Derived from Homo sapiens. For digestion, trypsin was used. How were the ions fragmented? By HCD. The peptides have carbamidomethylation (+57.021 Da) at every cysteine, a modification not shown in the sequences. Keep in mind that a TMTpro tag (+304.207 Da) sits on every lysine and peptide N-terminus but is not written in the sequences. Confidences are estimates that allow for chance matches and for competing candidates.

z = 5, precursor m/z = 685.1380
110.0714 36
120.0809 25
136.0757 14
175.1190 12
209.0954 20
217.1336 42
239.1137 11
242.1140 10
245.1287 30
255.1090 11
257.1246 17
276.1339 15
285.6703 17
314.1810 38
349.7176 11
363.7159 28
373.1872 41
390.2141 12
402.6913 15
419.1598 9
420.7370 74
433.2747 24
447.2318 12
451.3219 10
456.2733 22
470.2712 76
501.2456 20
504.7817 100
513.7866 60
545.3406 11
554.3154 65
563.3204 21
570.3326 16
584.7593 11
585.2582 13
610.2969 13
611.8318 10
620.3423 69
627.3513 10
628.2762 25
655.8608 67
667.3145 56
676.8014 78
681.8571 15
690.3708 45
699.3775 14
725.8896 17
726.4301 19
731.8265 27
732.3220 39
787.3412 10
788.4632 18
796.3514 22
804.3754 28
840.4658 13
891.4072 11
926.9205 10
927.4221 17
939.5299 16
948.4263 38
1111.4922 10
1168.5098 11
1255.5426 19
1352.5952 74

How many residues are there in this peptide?
30 residues.

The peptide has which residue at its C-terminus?
Arginine [R].

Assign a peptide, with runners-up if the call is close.
  QHGVNVSVNASATPFQQPSGYGSHGYNTGR (0.99)

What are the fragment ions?
mz,ion
504.78,b7-H2O++
676.80,y13++
470.27,b6++
1352.60,y13
420.74,b5++
620.34,b9++
655.86,b10++
554.32,b8-H2O++
513.79,b7++
667.31,y6
690.37,b11-H2O++
217.13,int(PF-CO)
373.19,int(PFQ)
732.32,y14-NH3++
314.18,b3++
948.43,y9
110.07,imm(H)
245.13,int(PF)
804.38,y7
363.72,b4++
731.83,y14-H2O++
628.28,y12++
120.08,imm(F)
433.27,b1
796.35,y15-NH3++
563.32,b8++
501.25,int(PFQQ)
726.43,b4
1255.54,y12
927.42,y17++ isotope
725.89,b12-H2O++
285.67,b2++
257.12,int(QQ)
570.33,b2
939.53,b6
402.69,y7++
276.13,int(FQ)
136.08,imm(Y)
699.38,b11++
610.30,y5
585.26,y11++ isotope
840.47,b5
175.12,y1
447.23,y4
891.41,y8
1168.51,y11
584.76,y11++
787.34,y7-NH3
242.11,int(PSG)
627.35,b3
611.83,b9-NH3++
1111.49,y10
926.92,y17++

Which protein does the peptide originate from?
Isoform 2 of Ubiquitin-associated protein 2-like (UBAP2L, Q14157-1), residues 940 to 969.

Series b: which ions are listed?
b1, b2, b3, b4, b5, b6, b7, b8, b9, b10 and b11.

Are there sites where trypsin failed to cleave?
Zero.

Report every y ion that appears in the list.
y1, y4, y5, y6, y7, y8, y9, y10, y11, y12, y13 and y17.